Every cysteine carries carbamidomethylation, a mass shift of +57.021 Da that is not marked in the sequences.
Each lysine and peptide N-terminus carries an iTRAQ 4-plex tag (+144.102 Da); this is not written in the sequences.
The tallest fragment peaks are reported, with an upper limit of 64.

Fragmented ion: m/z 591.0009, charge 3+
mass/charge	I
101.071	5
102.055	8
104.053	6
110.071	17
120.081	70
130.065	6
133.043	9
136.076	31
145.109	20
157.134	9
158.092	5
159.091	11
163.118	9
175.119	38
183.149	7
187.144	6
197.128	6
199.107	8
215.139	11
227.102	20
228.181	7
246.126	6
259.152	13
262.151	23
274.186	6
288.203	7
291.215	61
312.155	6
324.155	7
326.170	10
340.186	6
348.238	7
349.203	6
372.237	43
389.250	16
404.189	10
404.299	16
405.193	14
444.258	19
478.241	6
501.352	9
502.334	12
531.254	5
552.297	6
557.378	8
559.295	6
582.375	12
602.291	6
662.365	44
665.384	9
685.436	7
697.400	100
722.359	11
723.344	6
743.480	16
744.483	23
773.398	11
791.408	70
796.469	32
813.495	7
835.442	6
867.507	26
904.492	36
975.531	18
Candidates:
1. NLPLDVAIECLTLR (0.99)
Monoisotopic mass: 1769.9831 Da
Intensity explained: 52%
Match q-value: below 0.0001
Source protein: Tektin-2 (Tekt2, Q922G7)
Position in protein: 107-120
Order taken from the database: P3-L4
Ions assigned:
b5 697.400
y6 791.408
y5 662.365
b2 372.237
y1 175.119
y7 904.492
b6 796.469
b7 867.507
tag ion 145.109
y8 975.531
y3 389.250
b1 259.152
b4 582.375
y4 502.334
internal LT 215.139
y6-H2O 773.398
internal PLD 326.170
immonium C(cam) 133.043
immonium E 102.055
y2 288.203
internal LT-H2O 197.128
internal LT-CO 187.144
y1-NH3 158.092

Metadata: The sample was taken from Mus musculus. Conditions of this sample: material: sperm; itraq mix: Cmtm4 knockout and wild type. The digestion used trypsin. Spectra were acquired on Q Exactive.